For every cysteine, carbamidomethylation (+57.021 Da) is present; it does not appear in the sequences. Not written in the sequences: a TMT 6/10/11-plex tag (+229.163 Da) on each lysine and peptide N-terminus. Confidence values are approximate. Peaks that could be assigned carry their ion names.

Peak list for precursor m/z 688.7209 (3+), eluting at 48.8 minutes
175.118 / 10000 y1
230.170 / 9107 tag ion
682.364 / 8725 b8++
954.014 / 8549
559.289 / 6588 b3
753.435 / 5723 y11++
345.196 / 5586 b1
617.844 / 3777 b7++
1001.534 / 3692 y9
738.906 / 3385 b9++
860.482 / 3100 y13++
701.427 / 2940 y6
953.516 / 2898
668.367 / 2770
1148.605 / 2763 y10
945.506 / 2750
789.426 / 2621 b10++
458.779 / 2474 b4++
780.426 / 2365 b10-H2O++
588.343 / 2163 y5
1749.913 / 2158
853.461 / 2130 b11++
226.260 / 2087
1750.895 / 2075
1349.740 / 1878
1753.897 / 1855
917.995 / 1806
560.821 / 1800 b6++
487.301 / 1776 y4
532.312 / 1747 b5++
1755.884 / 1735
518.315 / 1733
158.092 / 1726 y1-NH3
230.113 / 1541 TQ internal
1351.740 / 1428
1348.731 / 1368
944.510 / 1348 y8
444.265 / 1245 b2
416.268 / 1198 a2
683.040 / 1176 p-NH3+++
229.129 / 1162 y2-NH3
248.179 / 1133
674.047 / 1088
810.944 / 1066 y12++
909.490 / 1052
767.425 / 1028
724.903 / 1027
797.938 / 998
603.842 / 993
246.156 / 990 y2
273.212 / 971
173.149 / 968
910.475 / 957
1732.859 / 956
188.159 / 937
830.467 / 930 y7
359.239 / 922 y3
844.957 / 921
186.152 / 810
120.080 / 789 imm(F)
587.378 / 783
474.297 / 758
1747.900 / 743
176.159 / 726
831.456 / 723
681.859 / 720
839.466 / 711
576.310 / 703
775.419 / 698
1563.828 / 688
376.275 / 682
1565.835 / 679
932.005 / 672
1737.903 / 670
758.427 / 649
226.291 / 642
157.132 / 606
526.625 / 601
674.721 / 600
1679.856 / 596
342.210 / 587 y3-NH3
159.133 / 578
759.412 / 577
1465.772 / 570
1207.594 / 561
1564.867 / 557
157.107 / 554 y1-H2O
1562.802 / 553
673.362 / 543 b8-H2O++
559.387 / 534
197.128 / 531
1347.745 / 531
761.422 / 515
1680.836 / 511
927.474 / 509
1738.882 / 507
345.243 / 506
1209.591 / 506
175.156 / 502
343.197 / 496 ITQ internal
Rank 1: DVDKFGNEITQLAR, 0.99
Modified residues: only the fixed ones; Chemical formula: C85[13C]8H152N22[15N]2O28; Error: -0.4 ppm; Protein: Nuclear protein localization protein 4 homolog (NPLOC4, Q8TAT6); Residues whose order the peaks leave open: none

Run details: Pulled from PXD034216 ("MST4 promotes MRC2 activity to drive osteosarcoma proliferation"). Derived from Homo sapiens. The sample: strain: SaOS-2; material: osteosarcoma cells; tmt mix: MST4 overexpression and empty vector control, three replicates each. Proteolysis was carried out with trypsin. Measured on Orbitrap Fusion (HCD).